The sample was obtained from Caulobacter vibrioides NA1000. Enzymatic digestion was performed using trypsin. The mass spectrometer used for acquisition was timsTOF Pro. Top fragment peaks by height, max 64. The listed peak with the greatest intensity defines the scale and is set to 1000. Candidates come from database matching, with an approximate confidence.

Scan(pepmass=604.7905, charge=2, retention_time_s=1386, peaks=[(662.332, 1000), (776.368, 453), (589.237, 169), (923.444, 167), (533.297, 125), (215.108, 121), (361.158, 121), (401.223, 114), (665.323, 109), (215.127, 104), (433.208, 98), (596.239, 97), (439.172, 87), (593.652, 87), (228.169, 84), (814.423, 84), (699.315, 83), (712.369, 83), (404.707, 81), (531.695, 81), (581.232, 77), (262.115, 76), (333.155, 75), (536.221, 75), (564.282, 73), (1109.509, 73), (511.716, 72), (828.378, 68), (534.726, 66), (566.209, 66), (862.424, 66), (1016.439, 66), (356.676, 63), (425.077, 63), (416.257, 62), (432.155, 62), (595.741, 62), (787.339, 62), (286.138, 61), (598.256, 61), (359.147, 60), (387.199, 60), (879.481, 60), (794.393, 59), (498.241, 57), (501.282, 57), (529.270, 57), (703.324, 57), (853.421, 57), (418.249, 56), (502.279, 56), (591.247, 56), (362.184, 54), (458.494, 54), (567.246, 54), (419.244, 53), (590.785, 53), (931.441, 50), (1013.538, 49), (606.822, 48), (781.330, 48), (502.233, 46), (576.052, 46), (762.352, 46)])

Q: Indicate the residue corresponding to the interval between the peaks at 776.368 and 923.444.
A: Peak-to-peak difference 147.076; matches phenylalanine (F), residue mass 147.068.

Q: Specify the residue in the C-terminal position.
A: Arginine [R].

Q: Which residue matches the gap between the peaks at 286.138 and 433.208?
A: Gap of 147.070 observed, consistent with residue mass 147.068 for phenylalanine (F).

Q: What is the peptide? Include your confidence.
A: VDAFNPM[Oxidation]TAAR, probability 0.99

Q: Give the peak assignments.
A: 286.138 = b3, 333.155 = int. AFN, 418.249 = y4, 433.208 = b4, 501.282 = y5-CH4SO, 662.332 = y6, 776.368 = y7, 923.444 = y8, 1016.439 = b10-H2O, 1109.509 = y10

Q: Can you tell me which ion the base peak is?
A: Assignment for m/z 662.332: y6, i.e. the last 6 residues (PMTAAR), charge 1+.